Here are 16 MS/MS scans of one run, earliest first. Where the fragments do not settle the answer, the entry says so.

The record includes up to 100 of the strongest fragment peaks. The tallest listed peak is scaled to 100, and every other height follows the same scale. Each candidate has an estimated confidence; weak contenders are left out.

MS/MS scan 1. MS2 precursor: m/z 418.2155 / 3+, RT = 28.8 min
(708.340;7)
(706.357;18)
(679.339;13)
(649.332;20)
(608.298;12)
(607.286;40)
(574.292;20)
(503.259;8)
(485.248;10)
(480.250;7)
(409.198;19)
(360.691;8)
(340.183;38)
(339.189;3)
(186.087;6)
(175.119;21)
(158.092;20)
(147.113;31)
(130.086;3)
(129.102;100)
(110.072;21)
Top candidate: RGTSTAAQTTMK - 0.99
What each peak is:
y1-18: 129.102
y1-17: 130.086
y1: 147.113
b3^2+: 158.092
y6^2+: 340.183
y4: 480.250
b5-18: 485.248
b5: 503.259
b6: 574.292
y5: 608.298
y6: 679.339

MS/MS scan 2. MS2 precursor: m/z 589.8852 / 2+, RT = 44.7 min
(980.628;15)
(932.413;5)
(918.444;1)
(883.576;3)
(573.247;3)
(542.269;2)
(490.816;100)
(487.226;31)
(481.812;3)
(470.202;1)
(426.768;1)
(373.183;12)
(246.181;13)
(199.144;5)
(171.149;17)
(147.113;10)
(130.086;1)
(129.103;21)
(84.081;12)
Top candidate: VVPPKREILK - 0.90
What each peak is:
Imm-K-17: 84.081
y1-18: 129.103
y1-17: 130.086
y1: 147.113
a2: 171.149
b2: 199.144
y8-18^2+: 481.812
y8^2+: 490.816
y7: 883.576
y8: 980.628

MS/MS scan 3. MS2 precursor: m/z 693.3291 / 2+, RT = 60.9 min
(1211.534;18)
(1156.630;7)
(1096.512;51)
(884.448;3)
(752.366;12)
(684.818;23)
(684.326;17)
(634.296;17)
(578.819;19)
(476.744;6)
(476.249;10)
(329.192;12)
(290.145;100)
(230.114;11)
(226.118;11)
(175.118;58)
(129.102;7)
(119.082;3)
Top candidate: SAFGRDHLPDDR - 0.90
What each peak is:
y1: 175.118
y2: 290.145
b6: 634.296
prec-18^2+: 684.326
prec-17^2+: 684.818
y6: 752.366
b10: 1096.512
b11: 1211.534

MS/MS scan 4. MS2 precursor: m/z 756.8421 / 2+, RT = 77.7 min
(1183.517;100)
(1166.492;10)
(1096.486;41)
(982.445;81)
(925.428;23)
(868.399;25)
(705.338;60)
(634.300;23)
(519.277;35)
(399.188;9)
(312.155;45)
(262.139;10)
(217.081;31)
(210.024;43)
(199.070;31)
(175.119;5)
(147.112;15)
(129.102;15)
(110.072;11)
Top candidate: ESISNGGYADGSLDK - 0.99
What each peak is:
y1-18: 129.102
y1: 147.112
b2-18: 199.070
b2: 217.081
y2: 262.139
b3-18: 312.155
b4-18: 399.188
y5: 519.277
y6: 634.300
y7: 705.338
y8: 868.399
y9: 925.428
y10: 982.445
y11: 1096.486
y12-17: 1166.492
y12: 1183.517

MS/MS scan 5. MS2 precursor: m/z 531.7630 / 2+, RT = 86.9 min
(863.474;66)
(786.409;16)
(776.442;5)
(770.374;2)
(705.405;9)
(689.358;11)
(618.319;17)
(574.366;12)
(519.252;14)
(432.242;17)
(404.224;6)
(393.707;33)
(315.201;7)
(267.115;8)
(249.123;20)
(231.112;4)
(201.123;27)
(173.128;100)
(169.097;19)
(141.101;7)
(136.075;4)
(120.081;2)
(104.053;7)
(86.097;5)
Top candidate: EFPAVDASAR - 0.99
What each peak is:
Imm-F: 120.081
a2: 249.123
y8^2+: 393.707
y4: 404.224
y5: 519.252
y6: 618.319
y7: 689.358
y8: 786.409

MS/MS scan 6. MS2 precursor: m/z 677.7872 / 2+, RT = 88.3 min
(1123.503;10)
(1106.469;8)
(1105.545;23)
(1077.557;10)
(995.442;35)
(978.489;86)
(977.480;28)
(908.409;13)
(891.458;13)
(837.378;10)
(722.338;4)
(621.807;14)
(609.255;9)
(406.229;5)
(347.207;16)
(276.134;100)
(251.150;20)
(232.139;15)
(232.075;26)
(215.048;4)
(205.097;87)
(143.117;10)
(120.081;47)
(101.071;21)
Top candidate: AC[+57.0215]QSADIDFDGR - 0.99
What each peak is:
Imm-Q: 101.071
Imm-F: 120.081
b2: 232.075
y2: 232.139
y5: 609.255
y6: 722.338
y7: 837.378
y8: 908.409
y9: 995.442
y10-17: 1106.469
y10: 1123.503

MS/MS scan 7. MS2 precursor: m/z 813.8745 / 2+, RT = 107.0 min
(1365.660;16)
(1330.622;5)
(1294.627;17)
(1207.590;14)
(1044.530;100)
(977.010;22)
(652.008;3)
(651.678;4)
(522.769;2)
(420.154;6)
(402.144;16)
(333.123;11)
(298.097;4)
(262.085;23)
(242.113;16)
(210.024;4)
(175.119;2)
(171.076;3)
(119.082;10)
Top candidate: TC[+57.0215]ASYPETNDLISR - 0.90
What each peak is:
y1: 175.119
b2: 262.085
b3: 333.123
b4-18: 402.144
b4: 420.154
y9^2+: 522.769
y9: 1044.530
y10: 1207.590
y11: 1294.627
y12: 1365.660

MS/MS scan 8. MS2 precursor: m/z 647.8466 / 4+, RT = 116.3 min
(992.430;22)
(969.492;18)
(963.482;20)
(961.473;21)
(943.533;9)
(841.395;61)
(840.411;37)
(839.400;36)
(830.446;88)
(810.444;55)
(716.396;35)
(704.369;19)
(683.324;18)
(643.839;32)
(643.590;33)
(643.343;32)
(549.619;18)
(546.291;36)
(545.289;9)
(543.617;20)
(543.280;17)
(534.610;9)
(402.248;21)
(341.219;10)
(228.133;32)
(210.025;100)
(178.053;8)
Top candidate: WRNPETGKPELVHTLNGSGLAVGR - 0.90
What each peak is:
internal LN: 228.133
internal GLAV: 341.219
y4: 402.248
prec-18^4+: 643.343
prec-17^4+: 643.590
prec-17^4+ 13C: 643.839
b5: 683.324
b12^2+: 704.369
y8: 716.396
y16^2+: 810.444
y9: 830.446
b7: 841.395
y10: 943.533
b8: 969.492

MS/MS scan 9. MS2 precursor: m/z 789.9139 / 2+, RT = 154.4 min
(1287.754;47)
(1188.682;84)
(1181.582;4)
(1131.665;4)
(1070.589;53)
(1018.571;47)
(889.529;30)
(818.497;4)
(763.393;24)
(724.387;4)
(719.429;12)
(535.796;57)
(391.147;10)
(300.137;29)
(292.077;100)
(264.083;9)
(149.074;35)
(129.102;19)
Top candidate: MC[+57.0215]VGLEAVTETLKK - 0.99
What each peak is:
y1-18: 129.102
a2: 264.083
b2: 292.077
b3: 391.147
y6: 719.429
y13^2+: 724.387
y7: 818.497
y8: 889.529
y9: 1018.571
y10: 1131.665
y11: 1188.682
y12: 1287.754

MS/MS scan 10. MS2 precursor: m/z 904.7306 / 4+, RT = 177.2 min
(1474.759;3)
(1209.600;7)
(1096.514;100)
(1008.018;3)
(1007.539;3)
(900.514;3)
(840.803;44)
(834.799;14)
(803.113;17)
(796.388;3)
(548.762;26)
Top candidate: LRVPYGTLLC[+57.0215]VSDKPLHSEIKLPGSANAFYNR - 0.60; something else - 0.40
What each peak is:
y10^2+: 548.762
b21^3+: 803.113
b22^3+: 840.803
b8: 900.514
y18^2+: 1007.539
y10: 1096.514
y11: 1209.600
b13: 1474.759

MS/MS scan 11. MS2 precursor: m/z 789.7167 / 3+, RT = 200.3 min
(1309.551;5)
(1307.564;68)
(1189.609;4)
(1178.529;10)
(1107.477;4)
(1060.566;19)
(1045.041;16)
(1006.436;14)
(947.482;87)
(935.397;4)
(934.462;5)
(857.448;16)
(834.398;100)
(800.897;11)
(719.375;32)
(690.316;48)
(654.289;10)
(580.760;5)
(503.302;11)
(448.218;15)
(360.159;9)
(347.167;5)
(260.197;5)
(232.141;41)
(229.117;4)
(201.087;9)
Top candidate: GYWQREDATAEILDSEGWLK - 0.99
What each peak is:
internal AE: 201.087
internal LD: 229.117
y2: 260.197
y4: 503.302
b10-18^2+: 580.760
b11^2+: 654.289
y6: 719.375
y7: 834.398
b7: 935.397
y8: 947.482
b8: 1006.436
y9: 1060.566
b9: 1107.477
b10: 1178.529
y10: 1189.609
b11: 1307.564

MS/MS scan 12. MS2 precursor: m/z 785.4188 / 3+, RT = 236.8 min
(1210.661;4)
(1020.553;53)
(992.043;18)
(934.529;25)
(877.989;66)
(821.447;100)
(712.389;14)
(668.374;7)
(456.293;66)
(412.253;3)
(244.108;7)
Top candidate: AGWGDLIAFGRPFIANPDLPAR - 0.90
What each peak is:
internal GW: 244.108
y4: 456.293
y6: 668.374
y13^2+: 712.389
y15^2+: 821.447
y16^2+: 877.989
y17^2+: 934.529
y18^2+: 992.043
y19^2+: 1020.553
y11: 1210.661

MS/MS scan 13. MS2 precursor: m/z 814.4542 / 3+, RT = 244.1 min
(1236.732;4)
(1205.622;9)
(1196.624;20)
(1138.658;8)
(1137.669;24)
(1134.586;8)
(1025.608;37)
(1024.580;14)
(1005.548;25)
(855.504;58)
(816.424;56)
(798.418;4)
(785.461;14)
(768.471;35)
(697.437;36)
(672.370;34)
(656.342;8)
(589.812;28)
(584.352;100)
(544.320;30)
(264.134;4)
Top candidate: LLADRLVADGLVAEGYLQGLQAR - 0.90
What each peak is:
y5: 544.320
y6: 672.370
y7: 785.461
y9: 1005.548
b10: 1024.580
y10: 1134.586
b11: 1137.669
y11: 1205.622
b12: 1236.732

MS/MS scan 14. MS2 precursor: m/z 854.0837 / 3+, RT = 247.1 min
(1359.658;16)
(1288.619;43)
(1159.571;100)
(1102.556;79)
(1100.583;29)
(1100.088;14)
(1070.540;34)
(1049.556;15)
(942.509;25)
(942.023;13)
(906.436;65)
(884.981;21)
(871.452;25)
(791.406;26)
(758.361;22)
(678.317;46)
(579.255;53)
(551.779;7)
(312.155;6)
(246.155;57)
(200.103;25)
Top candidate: LATSGEQALAQMAEGPVDLVMSDAR - 0.99
What each peak is:
internal QA: 200.103
y2: 246.155
internal PVD: 312.155
y10^2+: 551.779
y5: 579.255
y6: 678.317
b8: 758.361
y7: 791.406
b9: 871.452
y8: 906.436
b11: 1070.540
y10: 1102.556
y11: 1159.571
y12: 1288.619
y13: 1359.658

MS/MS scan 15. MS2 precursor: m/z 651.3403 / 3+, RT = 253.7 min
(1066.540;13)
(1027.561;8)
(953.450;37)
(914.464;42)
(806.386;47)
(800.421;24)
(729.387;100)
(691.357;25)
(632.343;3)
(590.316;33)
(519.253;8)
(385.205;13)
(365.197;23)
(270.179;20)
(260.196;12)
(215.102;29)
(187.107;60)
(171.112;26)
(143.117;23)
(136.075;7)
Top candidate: GLVMTLGDVLFDTGSADLK - 0.90
What each peak is:
a2: 143.117
b2: 171.112
internal DV-28: 187.107
internal DV: 215.102
y2: 260.196
b3: 270.179
internal LGDV: 385.205
y6: 590.316
y7: 691.357
y8: 806.386
y9: 953.450
y10: 1066.540

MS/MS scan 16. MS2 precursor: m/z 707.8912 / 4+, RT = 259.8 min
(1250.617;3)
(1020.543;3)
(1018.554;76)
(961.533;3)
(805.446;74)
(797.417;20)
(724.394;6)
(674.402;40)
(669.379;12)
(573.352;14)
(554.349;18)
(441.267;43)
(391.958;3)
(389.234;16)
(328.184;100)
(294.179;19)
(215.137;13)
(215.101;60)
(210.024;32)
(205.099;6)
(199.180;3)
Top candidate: DVLLLDVSPLTLGIETMGGVMTALIEK - 0.90
What each peak is:
b2: 215.101
internal LT: 215.137
b3: 328.184
y3: 389.234
b4: 441.267
b5: 554.349
y5: 573.352
b6: 669.379
y6: 674.402
y7: 805.446
y9: 961.533
y10: 1018.554

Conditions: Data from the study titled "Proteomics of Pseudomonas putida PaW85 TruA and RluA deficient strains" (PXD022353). Sample: Pseudomonas putida KT2440. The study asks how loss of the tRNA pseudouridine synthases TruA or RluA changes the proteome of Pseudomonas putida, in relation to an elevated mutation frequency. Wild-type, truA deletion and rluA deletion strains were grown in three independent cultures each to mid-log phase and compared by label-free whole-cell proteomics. Conditions of this sample: strain: PaW85 (KT2440 isogenic); material: whole cells; genotype: wild type; medium: M9 glucose + casamino acids; time: mid-log phase. Proteins were proteolysed with trypsin. The data come from LTQ Orbitrap XL.